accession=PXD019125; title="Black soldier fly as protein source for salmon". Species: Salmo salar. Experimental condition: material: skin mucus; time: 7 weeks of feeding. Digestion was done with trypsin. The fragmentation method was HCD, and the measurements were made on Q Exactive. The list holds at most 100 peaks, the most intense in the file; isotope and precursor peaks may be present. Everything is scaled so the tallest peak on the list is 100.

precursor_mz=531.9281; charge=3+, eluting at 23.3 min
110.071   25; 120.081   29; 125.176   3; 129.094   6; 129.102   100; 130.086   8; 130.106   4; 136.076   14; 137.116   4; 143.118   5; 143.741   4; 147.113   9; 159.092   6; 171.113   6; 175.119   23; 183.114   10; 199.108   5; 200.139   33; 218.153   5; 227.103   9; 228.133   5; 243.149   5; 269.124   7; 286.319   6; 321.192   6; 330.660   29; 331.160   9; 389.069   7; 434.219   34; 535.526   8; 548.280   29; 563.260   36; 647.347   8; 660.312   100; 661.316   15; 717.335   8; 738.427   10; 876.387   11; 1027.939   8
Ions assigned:
175.119 y1 +R
434.219 y3 +MQ
563.260 y4 +E
660.312 y5 +P
330.660 y5^2+
876.387 y7 +DT
548.280 b6
647.347 b7 +V
143.118 internal AV-CO
171.113 internal AV
199.108 internal TP
227.103 internal PE
120.081 immonium F
331.160 y5^2+ 13C
661.316 y5 13C
Shortlist:
1. GKGFSAVADTPEMQR (very strong)
Molecular formula: C67H108N20O23S; Theoretical neutral mass: 1592.7617 Da; Error: +0.5 ppm; Matched intensity: 54%; Cleavages seen: 7 of 14; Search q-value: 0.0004; Measured neutral mass: 1592.762 Da